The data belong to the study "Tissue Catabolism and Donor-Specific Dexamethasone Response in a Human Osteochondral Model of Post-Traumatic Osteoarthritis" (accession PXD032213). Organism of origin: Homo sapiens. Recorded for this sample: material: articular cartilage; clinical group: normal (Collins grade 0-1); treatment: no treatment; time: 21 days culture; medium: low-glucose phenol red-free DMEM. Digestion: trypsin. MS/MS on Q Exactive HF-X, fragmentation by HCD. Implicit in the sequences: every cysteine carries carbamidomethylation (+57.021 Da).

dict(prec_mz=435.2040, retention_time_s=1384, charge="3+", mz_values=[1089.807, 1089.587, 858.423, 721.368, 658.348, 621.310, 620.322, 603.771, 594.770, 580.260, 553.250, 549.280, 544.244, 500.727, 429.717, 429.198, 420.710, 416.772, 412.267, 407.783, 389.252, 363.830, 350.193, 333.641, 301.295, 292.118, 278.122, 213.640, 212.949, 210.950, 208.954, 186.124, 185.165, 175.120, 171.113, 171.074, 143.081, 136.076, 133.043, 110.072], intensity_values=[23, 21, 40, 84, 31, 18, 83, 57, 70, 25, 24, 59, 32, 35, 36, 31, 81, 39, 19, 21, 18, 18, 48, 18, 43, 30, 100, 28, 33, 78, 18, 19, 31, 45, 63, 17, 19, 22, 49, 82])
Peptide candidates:
1. PTSCHTACTLR (99%)
Elemental formula: C51H86N18O18S2
Calculated monoisotopic mass: 1302.5809 Da
Mass error: +7.1 ppm
Share of listed intensity explained: 59%
Bond coverage: 8 of 10
Protein's organism: Homo sapiens
Peaks accounted for: 175.120 y1 +R; 389.252 y3 +TL; 549.280 y4 +C; 620.322 y5 +A; 721.368 y6 +T; 858.423 y7 +H; 429.717 y7(2+); 553.250 y9(2+) +SC; 603.771 y10(2+) +T; 292.118 b5(2+); 186.124 y3-H2O(2+); 420.710 y7-H2O(2+); 500.727 y8-H2O(2+); 544.244 y9-H2O(2+); 594.770 y10-H2O(2+); 333.641 b6-H2O(2+); 171.113 a2; 429.198 prec-H2O(3+); 110.072 imm. H; 133.043 imm. C(cam)